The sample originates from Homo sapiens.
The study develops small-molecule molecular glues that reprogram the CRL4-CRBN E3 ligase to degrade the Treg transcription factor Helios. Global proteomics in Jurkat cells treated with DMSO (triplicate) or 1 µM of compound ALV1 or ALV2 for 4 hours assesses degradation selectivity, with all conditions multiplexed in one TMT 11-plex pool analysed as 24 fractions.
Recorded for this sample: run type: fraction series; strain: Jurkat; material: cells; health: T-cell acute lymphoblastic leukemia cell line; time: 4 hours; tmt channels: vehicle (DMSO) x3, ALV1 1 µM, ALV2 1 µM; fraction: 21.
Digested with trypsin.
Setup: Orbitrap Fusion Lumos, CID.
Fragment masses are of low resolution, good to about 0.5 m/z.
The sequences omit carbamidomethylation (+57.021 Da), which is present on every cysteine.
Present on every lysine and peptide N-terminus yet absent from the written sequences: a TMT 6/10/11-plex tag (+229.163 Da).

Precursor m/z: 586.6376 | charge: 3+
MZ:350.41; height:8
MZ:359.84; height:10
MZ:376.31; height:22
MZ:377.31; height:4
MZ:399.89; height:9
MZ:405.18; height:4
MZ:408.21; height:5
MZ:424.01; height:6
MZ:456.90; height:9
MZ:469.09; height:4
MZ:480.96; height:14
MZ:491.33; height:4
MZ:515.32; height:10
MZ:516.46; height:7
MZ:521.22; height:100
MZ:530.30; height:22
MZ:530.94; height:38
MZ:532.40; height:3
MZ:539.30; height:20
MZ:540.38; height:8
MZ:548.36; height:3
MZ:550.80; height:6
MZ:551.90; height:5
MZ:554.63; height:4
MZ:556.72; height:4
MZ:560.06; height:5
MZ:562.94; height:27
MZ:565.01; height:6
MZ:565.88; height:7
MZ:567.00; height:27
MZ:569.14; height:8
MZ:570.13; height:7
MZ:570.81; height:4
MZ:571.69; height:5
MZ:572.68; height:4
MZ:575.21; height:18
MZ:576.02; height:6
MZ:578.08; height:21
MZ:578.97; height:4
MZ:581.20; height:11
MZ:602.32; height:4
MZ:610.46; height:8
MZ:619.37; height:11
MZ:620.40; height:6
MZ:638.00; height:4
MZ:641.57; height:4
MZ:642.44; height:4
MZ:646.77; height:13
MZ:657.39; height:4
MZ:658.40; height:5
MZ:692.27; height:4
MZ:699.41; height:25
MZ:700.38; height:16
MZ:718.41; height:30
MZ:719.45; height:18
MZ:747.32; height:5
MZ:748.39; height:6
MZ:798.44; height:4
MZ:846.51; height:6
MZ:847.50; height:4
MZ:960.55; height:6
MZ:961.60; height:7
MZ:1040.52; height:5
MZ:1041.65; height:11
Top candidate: AMEGEVNVCYK
Estimated confidence: near certain
Chemical formula: C70[13C]8H126N16[15N]2O23S2
Theoretical neutral mass: 1756.8894 Da
Explained intensity: 40%
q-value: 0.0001
Organism: Homo sapiens
Measured neutral mass: 1756.891 Da
Stretches of unproven order: A1-G4
Fragment matches: b8-H2O++ or y2-H2O = 521.22, y3 = 699.41, y1 = 376.31, b8++ = 530.30, y2 = 539.30, b7++ = 480.96, b8-H2O = 1041.65, y5++ = 456.90, y4++ = 399.89, y3++ = 350.41, y2 M+1 = 540.38, b6 = 846.51, b7 = 960.55, b5 = 747.32, y7++ = 570.81, b6 M+1 = 847.50, y4 = 798.44, y1 M+1 = 377.31